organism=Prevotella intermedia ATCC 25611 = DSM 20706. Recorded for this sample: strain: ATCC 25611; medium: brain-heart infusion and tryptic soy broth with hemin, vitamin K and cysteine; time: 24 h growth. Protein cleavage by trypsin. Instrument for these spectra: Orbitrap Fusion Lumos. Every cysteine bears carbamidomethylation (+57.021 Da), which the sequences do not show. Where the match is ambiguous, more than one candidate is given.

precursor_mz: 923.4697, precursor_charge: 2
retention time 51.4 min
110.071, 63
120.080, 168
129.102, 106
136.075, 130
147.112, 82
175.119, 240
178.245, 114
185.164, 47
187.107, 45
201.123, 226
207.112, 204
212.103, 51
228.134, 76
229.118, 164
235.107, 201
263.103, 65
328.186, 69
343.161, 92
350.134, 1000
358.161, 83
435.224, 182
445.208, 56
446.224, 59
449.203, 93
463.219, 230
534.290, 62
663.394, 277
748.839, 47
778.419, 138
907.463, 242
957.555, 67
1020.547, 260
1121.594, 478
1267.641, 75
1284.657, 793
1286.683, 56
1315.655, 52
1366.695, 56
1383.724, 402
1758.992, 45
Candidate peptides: {"SFDIVYTIEDNVFKR": 0.99}
Calculated monoisotopic mass: 1844.9309 Da | Precursor mass error: -3.3 ppm | Share of listed intensity explained: 83% | Residues whose order the peaks leave open: S1-F2, N11-K14
Ion assignments: b3 350.134; y10 1284.657; y9 1121.594; y11 1383.724; y5 663.394; y8 1020.547; y7 907.463; y1 175.119; b4 463.219; internal-DI-CO 201.123; a2 207.112; b2 235.107; a4 435.224; imm. F 120.080; internal-DI 229.118; y6 778.419; imm. Y 136.075; internal-IED 358.161; y10-NH3 1267.641; internal-DIV 328.186; internal-FD 263.103; y11-NH3 1366.695; b4-H2O 445.208